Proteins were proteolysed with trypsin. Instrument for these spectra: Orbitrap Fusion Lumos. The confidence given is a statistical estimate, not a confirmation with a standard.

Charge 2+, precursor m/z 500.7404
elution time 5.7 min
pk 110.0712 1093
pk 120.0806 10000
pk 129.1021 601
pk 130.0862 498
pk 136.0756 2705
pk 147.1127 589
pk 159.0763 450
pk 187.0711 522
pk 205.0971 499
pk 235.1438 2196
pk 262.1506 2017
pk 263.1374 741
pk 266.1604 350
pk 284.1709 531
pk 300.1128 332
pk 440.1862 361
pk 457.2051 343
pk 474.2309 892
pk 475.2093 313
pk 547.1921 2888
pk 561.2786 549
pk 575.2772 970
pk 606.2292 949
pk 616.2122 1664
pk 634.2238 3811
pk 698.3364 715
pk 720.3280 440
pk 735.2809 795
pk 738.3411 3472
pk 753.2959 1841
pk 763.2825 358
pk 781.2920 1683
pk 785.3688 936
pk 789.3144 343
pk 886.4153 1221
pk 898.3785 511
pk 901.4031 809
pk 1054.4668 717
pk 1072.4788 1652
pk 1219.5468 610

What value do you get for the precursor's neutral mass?
Computed: 999.466 Da. Method: (m/z − 1.00728) × 2.

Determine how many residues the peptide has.
8 amino acid residues.

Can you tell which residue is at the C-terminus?
Arginine, symbol R.

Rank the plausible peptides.
VYYTPDSR
Match confidence: almost certain, 99%
Other possibilities: none

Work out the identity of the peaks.
imm. Y: 136.08
a2: 235.14
y2: 262.15
b2: 263.14
y4-NH3: 457.21
y4: 474.23
y5: 575.28
y6-H2O: 720.33
y6: 738.34
y7: 901.40

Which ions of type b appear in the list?
b2.

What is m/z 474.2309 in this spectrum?
Ion y4 is the peak at m/z 474.2309: the last 4 residues (PDSR), charge 1+.

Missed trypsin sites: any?
It has none.